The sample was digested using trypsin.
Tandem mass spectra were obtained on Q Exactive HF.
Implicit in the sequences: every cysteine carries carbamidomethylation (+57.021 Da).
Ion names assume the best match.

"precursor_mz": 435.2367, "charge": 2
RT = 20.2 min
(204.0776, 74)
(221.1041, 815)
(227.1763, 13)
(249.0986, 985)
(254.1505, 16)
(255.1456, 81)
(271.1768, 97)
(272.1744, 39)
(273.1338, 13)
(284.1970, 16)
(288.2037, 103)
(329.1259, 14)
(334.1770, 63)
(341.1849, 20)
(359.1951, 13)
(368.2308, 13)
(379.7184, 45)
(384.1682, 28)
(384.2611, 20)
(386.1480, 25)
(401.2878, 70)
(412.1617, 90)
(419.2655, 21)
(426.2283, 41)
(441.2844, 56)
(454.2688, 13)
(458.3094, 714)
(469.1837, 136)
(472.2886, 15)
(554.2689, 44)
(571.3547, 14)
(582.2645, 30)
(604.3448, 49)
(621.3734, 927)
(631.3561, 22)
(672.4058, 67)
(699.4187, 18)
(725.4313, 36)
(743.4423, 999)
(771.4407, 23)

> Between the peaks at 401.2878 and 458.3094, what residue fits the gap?
The residue matching the gap of 57.0216 is glycine (G), residue mass 57.0215.

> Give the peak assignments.
y2 +IR 288.2037, y3 +L 401.2878, y4 +G 458.3094, y5 +Y 621.3734, y6^2 +H 379.7184, b2 +[Gln->pyro-Glu]-QH 249.0986, b3 +Y 412.1617, b4 +G 469.1837, b5 +L 582.2645, y2-NH3 271.1768, y3-NH3 384.2611, y4-NH3 441.2844, y5-NH3 604.3448, a2 221.1041, a3 384.1682, a5 554.2689, precursor-H2O^2 426.2283, LI internal 227.1763, GLI internal 284.1970, YGL internal 334.1770

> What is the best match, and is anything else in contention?
[Gln->pyro-Glu]-QHYGLIR (99%)